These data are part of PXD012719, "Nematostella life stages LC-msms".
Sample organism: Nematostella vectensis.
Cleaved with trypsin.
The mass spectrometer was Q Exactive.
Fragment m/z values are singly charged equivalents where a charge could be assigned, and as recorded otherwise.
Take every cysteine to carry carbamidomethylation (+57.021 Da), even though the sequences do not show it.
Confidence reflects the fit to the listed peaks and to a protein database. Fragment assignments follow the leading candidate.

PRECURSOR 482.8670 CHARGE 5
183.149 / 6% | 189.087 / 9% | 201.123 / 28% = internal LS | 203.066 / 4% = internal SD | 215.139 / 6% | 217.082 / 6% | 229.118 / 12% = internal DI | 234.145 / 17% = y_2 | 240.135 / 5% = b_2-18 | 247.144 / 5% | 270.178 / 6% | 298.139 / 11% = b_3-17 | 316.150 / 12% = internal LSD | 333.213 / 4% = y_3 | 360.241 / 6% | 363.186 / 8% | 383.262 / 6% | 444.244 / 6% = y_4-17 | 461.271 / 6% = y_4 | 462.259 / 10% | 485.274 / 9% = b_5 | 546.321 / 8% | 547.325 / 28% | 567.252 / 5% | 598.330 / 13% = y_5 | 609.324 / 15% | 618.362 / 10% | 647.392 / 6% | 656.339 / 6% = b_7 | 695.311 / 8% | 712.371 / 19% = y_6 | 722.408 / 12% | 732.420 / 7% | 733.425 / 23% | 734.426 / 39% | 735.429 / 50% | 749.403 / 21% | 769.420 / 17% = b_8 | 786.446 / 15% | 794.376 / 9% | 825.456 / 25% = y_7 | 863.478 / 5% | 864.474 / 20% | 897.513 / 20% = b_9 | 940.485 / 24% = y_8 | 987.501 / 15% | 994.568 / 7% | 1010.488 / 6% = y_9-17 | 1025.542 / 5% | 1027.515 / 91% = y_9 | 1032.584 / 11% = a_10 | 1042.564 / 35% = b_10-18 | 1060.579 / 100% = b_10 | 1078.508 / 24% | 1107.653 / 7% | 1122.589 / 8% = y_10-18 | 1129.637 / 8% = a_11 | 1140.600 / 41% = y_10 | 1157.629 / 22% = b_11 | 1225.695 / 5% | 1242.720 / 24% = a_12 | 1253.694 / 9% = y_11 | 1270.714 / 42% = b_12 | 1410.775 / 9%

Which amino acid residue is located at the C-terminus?
Lysine, K.

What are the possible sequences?
KEGGLGNLKYPLLSDINHQVSK - confident, 99%